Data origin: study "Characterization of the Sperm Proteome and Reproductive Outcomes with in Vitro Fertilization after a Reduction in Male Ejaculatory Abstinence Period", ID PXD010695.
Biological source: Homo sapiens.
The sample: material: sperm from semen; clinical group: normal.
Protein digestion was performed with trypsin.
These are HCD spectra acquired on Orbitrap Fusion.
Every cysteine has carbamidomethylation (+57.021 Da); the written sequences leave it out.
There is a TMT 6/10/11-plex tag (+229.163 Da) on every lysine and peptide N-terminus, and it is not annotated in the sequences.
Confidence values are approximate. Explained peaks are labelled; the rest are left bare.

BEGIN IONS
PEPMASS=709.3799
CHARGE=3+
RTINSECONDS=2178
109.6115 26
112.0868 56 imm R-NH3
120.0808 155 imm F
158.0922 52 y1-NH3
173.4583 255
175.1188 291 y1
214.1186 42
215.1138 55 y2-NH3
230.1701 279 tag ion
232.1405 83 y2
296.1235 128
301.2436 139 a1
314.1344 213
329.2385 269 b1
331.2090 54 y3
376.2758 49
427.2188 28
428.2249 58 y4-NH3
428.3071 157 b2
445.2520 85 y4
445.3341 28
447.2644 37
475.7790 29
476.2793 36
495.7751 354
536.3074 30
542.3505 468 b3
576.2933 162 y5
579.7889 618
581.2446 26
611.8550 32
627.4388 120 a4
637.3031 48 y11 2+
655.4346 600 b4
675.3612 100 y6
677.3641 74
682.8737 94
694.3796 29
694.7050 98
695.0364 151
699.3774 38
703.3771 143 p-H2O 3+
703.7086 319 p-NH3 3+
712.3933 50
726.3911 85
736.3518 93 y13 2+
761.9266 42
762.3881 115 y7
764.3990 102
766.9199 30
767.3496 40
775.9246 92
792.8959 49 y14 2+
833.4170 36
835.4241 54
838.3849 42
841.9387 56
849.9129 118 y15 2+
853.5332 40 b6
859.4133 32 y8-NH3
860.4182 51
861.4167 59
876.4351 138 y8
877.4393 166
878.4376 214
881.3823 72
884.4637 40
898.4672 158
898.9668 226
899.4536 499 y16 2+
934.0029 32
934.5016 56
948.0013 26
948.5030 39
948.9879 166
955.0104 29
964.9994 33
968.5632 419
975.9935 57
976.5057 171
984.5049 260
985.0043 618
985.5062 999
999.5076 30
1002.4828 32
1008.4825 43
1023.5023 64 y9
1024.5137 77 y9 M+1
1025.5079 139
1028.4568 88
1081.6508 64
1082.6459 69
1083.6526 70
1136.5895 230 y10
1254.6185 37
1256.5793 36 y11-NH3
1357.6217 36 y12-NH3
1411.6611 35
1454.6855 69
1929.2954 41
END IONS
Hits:
  VVNLPTDLFNSVMNVGR with a sodium ion in place of a proton (+21.982 Da); the site is not settled [90%]